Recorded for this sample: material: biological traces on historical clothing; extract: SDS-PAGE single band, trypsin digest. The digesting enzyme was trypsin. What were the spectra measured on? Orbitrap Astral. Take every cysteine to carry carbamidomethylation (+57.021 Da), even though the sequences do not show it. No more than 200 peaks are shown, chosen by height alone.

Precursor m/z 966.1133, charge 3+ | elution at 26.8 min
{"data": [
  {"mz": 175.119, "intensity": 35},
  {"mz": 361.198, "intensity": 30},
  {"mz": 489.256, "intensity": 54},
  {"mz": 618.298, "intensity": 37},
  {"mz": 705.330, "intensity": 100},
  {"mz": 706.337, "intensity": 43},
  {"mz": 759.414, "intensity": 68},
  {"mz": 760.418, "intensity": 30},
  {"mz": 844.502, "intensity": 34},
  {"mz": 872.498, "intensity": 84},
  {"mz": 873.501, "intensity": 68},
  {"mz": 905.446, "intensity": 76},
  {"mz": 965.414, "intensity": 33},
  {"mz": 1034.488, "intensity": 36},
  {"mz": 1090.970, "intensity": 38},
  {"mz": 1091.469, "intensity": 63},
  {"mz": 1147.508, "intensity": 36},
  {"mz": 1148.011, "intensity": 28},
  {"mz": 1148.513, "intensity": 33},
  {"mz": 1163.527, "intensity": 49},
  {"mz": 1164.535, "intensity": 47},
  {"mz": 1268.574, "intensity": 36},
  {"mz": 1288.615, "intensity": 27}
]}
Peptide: RVFNELIGDDESETQEESLSEQWR
Certainty: high
Other possibilities: -
Molecular formula: C122H186N34O48 | Calculated monoisotopic mass: 2895.3159 Da | Precursor mass error: +0.8 ppm | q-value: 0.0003 | Observed mass: 2895.318 Da | Residues whose order the peaks leave open: R1-L6, G8-E11, S12-Q15, S18-L19
Peak annotations: 175.119 [y1], 361.198 [y2], 489.256 [y3], 618.298 [y4], 705.330 [y5], 706.337 [y5 isotope], 759.414 [b6], 760.418 [b6 isotope], 844.502 [a7], 872.498 [b7], 873.501 [b7 isotope], 905.446 [y7], 1034.488 [y8], 1163.527 [y9], 1164.535 [y9 isotope], 1268.574 [b22^2], 1288.615 [b11]